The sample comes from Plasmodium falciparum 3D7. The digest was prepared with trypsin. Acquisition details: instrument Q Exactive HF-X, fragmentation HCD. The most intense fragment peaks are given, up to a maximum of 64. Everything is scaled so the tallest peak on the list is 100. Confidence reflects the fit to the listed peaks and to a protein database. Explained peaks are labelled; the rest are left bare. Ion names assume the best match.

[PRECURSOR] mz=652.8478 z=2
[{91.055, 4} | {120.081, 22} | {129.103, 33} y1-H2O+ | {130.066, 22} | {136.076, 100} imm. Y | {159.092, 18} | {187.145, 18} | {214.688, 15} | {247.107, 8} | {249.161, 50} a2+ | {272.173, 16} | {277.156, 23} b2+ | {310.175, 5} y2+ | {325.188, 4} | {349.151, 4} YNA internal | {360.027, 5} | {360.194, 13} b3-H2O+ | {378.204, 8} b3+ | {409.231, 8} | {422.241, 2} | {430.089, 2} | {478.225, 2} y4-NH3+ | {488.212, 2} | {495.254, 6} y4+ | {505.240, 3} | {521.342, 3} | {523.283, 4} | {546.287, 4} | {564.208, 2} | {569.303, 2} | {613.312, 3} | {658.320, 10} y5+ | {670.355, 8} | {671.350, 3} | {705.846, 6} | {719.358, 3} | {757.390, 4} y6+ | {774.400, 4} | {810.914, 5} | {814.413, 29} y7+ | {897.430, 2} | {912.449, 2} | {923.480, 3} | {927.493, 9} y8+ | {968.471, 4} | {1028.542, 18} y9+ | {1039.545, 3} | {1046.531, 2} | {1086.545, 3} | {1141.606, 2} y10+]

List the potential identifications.
1. YLTLGVYNAYK (confidence 99%)

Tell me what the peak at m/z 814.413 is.
m/z 814.413 is due to y7+, that is, the last 7 residues (GVYNAYK), charge 1+.